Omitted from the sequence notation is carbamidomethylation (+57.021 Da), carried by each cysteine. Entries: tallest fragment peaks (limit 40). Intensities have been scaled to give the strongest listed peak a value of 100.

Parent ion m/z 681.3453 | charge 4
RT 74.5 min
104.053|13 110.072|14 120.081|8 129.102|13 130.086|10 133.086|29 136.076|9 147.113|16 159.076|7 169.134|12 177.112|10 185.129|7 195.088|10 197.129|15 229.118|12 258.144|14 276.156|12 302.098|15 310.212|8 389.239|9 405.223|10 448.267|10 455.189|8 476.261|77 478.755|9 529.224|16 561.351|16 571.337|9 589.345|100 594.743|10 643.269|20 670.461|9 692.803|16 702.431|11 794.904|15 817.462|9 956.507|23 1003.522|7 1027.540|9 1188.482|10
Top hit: HGPLALIDADM(+15.99)PVIVVAPNNELLEK, carrying a calcium ion in place of two protons (+37.947 Da) at an undetermined site [probable]
Assigned peaks:
104.053|13[immonium M] 110.072|14[immonium H] 120.081|8[n/a] 129.102|13[y1-H2O] 130.086|10[y1-NH3] 133.086|29[n/a] 136.076|9[n/a] 147.113|16[y1] 159.076|7[n/a] 169.134|12[int. PV-CO] 177.112|10[n/a] 185.129|7[int. LA] 195.088|10[b2] 197.129|15[int. PV] 229.118|12[int. ID] 258.144|14[y2-H2O] 276.156|12[y2] 302.098|15[n/a] 310.212|8[int. PVI] 389.239|9[y3] 405.223|10[b4] 448.267|10[a5] 455.189|8[int. PNNE] 476.261|77[b5] 478.755|9[y8++] 529.224|16[n/a] 561.351|16[a6] 571.337|9[b6-H2O] 589.345|100[b6] 594.743|10[n/a] 643.269|20[n/a] 670.461|9[n/a] 692.803|16[n/a] 702.431|11[b7] 794.904|15[n/a] 817.462|9[b8] 956.507|23[y8] 1003.522|7[n/a] 1027.540|9[y9] 1188.482|10[n/a]

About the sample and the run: For digestion, trypsin was used. Mass spectrometer: Q Exactive HF. Fragmentation method: HCD.